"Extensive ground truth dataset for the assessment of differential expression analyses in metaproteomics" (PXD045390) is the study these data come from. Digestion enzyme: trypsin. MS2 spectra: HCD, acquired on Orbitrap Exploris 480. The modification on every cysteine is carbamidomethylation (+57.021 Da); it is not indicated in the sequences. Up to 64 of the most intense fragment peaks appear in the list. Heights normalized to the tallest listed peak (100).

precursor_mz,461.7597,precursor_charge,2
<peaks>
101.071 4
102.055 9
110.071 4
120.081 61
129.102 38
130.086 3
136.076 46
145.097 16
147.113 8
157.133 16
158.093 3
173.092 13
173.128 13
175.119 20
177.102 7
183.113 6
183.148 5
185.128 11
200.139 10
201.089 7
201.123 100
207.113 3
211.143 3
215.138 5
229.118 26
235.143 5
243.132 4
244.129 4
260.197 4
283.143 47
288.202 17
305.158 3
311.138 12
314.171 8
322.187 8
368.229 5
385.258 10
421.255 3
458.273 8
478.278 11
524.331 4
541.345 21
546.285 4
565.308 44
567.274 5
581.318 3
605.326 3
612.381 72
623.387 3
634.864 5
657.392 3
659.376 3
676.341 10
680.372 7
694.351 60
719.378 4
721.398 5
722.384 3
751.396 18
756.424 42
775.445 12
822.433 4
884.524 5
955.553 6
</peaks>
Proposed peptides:
#1 FYAGVPLR (firm)
Monoisotopic mass: 921.5072 Da
Precursor error: -2.6 ppm
Explained intensity: 35%
Order taken from the database: G4-V5
Peak identities: 175.12 [y1]; 288.20 [y2]; 385.26 [y3]; 541.35 [y5]; 612.38 [y6]; 775.45 [y7]; 311.14 [b2]; 158.09 [y1-NH3]; 368.23 [y3-NH3]; 283.14 [a2]; 120.08 [imm F]; 136.08 [imm Y]
Likely co-fragmented peptide: IAELAKPIEELR (3+), giving 185.13 [b2]; 314.17 [b3]; 546.29 [y4]; 756.42 [y6]; 884.52 [y7]; 955.55 [y8]